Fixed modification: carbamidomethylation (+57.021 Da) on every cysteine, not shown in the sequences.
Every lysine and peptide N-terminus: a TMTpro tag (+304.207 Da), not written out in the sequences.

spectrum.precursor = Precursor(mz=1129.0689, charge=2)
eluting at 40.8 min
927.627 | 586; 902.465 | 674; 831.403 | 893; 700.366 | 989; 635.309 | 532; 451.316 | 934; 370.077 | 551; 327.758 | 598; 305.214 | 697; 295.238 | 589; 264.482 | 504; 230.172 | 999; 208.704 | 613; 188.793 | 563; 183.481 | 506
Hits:
1. HEEMAQAFEEWNK [strong, 90%]
Chemical formula: C88[13C]14H151N21[15N]4O30S | Calculated monoisotopic mass: 2256.1130 Da | Explained intensity: 34% | Bonds covered: 3 of 12 | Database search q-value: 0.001 | Neutral mass: 2256.123 Da | Order taken from the database: H1-E3, A5-N12
Interpreted peaks: 451.316 is y1; 700.366 is b3; 831.403 is b4; 305.214 is cleaved tag

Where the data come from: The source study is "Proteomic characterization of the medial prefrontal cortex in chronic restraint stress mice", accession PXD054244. Organism: Mus musculus. Sample conditions: material: medial prefrontal cortex. Peptides were produced with trypsin as the protease. Instrument: Orbitrap Fusion Lumos.